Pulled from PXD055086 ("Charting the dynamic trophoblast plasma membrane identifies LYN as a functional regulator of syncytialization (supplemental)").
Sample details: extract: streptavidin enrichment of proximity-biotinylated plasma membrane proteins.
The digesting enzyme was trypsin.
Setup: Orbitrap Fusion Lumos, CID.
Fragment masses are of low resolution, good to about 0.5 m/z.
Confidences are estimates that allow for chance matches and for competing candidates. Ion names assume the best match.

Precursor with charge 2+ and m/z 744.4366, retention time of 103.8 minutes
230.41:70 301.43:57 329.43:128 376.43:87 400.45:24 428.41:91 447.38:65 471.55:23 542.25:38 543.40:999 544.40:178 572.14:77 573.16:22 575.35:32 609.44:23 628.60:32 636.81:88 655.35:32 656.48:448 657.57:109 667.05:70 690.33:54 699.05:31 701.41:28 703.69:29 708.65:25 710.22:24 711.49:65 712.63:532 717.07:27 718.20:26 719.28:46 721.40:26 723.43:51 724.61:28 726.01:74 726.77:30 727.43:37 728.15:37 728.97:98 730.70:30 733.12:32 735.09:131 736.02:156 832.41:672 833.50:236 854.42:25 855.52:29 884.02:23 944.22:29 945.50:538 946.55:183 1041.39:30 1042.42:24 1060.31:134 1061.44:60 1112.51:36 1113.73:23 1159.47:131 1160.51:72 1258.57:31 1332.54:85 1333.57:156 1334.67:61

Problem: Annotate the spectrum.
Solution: 301.43 a1; 329.43 b1; 376.43 y1; 400.45 a2; 428.41 b2; 447.38 y2; 543.40 b3; 544.40 b3 iso1; 575.35 y3; 656.48 b4; 657.57 b4 iso1; 832.41 y5; 833.50 y5 iso1; 945.50 y6; 946.55 y6 iso1; 1041.39 b7; 1060.31 y7; 1061.44 y7 iso1; 1112.51 b8; 1159.47 y8; 1160.51 y8 iso1

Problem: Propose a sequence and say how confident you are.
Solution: [TMT6plex]-VVDIPC[Carbamidomethyl]QAK[TMT6plex] (99%)

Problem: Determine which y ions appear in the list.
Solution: y1, y2, y3, y5, y6, y7 and y8.